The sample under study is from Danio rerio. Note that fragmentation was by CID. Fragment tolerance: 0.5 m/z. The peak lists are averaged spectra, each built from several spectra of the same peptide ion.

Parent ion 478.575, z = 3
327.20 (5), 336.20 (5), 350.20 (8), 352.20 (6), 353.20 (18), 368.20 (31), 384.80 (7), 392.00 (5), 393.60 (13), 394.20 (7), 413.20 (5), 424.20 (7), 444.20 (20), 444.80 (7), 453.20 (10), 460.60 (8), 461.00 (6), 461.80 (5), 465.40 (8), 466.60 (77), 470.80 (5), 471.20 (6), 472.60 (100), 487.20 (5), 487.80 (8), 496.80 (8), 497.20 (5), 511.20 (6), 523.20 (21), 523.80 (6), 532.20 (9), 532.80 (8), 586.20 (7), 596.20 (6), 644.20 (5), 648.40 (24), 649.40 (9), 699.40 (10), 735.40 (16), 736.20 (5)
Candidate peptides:
#1 ELQASGLSGDSLEK [0.99]
Modifications: none
Molecular formula: C59H100N16O25
Theoretical neutral mass: 1432.7046 Da
Bond coverage: 6 of 13
Matched peaks:
  472.60 precursor-18^3
  368.20 y7^2
  648.40 y6
  523.20 b11^2 or y11-18^2
  353.20 b3-18
  735.40 y7
  393.60 b8^2
  453.20 y9^2
  699.40 b7
  532.20 y11^2
  649.40 y6 isotope
  350.20 b7^2
  487.80 y10-18^2
  496.80 y10^2
  586.20 b6